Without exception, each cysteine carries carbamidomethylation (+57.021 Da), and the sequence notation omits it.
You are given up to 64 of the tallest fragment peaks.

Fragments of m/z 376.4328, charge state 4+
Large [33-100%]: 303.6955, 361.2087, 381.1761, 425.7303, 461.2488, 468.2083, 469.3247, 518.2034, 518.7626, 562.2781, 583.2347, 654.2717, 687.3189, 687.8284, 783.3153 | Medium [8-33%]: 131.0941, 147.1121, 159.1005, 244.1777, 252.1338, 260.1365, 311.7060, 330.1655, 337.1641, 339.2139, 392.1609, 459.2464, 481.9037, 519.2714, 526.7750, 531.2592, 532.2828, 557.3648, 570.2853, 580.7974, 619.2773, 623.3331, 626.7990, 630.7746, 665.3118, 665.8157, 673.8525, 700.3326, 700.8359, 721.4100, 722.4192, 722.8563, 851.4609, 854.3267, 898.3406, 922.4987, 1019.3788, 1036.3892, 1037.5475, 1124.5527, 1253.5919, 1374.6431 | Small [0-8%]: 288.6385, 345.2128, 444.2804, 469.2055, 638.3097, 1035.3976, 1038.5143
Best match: SFESDAEDHKPLK, secure
Precursor mass error: -1.9 ppm | Explained intensity: 67% | Backbone bonds with an ion: 11 of 12 | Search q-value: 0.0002 | Protein: Isoform 3 of Neuronal cell adhesion molecule (Nrcam, Q810U4-3) | Location: 1179-1191 | Measured neutral mass: 1501.702 Da | Order taken from the database: K10-P11
Ions assigned: 131.09 -> z1 | 147.11 -> y1 | 244.18 -> z2 | 252.13 -> c2 | 303.70 -> z5^2+ | 361.21 -> z6^2+ | 381.18 -> c3 | 425.73 -> z7^2+ | 461.25 -> z8^2+ | 468.21 -> c4 | 469.32 -> z4 | 518.20 -> c9^2+ | 518.76 -> z9^2+ | 562.28 -> z10^2+ | 583.23 -> c5 | 626.80 -> z11^2+ | 630.77 -> c11^2+ | 654.27 -> c6 | 687.32 -> c12^2+ | 700.33 -> z12^2+ | 700.84 -> z12^2+ isotope | 721.41 -> z6 | 722.42 -> z6+1 | 783.32 -> c7 | 851.46 -> z7+1 | 898.34 -> c8 | 922.50 -> z8+1 | 1035.40 -> c9 | 1124.55 -> z10+1 | 1253.59 -> z11+1

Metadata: Source species: Mus musculus. The sample: run type: fraction series; strain: C57BL/6; material: hippocampus; extract: synaptosome fraction; treatment: DSSO cross-linking; fraction: SCX fraction 18. The proteins were cleaved with trypsin. Tandem mass spectra were obtained on LTQ Orbitrap Elite by means of ETD fragmentation.